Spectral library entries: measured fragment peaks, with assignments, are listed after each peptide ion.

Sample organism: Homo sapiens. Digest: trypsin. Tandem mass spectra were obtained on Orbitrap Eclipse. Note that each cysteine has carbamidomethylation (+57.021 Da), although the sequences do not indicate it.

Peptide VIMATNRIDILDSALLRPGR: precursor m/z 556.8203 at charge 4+
181.541 2
185.165 21 a2
213.160 11 b2
329.193 1 y3
344.200 1 b3
435.269 7 y8++
492.783 1 y9++
503.782 1 y18++++
504.033 1 y18++++ M+1
517.297 1
527.246 2
549.325 1 y10++
570.332 1 y15+++
590.296 1
604.014 7 y16+++
605.867 3 y11++
609.801 1
610.797 2
618.807 6
627.693 22 y17+++
663.380 2 y12++
665.370 2
665.703 3
671.374 100 y18+++
675.348 1
690.309 2
709.068 10 y19+++
733.362 1
802.387 1
876.372 6
1143.581 2
Est. probability: 0.99